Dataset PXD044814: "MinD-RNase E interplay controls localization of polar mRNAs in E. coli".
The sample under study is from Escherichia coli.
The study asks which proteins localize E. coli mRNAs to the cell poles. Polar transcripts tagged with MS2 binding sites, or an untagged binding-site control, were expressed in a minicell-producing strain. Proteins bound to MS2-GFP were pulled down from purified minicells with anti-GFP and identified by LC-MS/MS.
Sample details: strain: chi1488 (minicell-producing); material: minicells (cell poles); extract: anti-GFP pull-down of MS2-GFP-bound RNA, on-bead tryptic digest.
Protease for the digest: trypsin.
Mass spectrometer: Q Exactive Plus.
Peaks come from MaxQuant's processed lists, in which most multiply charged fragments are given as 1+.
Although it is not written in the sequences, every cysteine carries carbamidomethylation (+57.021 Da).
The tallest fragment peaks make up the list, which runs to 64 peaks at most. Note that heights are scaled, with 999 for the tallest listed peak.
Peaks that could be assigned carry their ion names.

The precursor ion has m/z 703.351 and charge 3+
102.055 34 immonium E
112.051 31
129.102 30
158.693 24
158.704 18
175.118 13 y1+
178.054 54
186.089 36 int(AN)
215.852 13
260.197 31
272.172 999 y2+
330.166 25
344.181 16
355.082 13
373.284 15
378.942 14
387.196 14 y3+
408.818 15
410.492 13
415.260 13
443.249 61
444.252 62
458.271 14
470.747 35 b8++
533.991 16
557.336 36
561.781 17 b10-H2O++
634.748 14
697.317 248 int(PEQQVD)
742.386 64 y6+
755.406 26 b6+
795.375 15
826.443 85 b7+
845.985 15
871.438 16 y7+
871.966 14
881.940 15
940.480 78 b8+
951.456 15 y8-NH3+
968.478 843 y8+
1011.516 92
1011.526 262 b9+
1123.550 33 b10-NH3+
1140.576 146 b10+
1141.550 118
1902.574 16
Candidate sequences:
* KLEQQQANAEPEQQVDPR [firm]
Modified residues: none
Chemical formula: C87H142N28O33
Matched intensity: 78%
Cleavages seen: 10 of 17
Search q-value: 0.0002
Species: Escherichia coli
Observed mass: 2107.031 Da
Residues the ladder does not order: K1-Q6, Q13-V15